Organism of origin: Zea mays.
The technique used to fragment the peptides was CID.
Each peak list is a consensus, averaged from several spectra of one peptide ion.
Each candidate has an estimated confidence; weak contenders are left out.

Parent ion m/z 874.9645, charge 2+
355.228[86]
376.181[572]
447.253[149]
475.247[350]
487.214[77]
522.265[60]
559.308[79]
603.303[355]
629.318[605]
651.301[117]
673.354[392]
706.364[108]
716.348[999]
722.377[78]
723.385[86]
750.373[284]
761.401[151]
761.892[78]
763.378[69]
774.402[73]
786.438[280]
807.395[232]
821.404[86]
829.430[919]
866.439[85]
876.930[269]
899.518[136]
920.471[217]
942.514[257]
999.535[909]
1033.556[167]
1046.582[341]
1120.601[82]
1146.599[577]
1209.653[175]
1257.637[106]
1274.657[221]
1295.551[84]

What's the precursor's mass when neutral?
1747.914 Da, from (m/z − 1.00728) × 2.

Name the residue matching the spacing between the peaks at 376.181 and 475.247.
The distance between the peaks is 99.066, which fits the residue mass of valine (V), 99.068.

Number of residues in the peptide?
It contains 15 residues.

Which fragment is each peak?
ion	m/z
y5	629.318
y6 +S	716.348
y7 +L	829.430
y8 +I	942.514
y9 +G	999.535
y10 +F	1146.599
y11 +Q	1274.657
b3 +VEF	376.181
b4 +V	475.247
b5 +Q	603.303
b6 +F	750.373
b7 +G	807.395
b8 +I	920.471
b9 +L	1033.556
y11-NH3	1257.637
a4	447.253
a6	722.377
precursor-NH3^2	866.439
int(FVQF)	522.265

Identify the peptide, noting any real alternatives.
* VEFVQFGILSPDEIR, confident, 99%

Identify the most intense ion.
The peak at m/z 716.348 comes from y6, that is, the last 6 residues (SPDEIR), charge 1+.

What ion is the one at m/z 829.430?
Identity of m/z 829.430: y7 - the last 7 residues (LSPDEIR), charge 1+.

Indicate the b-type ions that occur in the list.
b3, b4, b5, b6, b7, b8 and b9.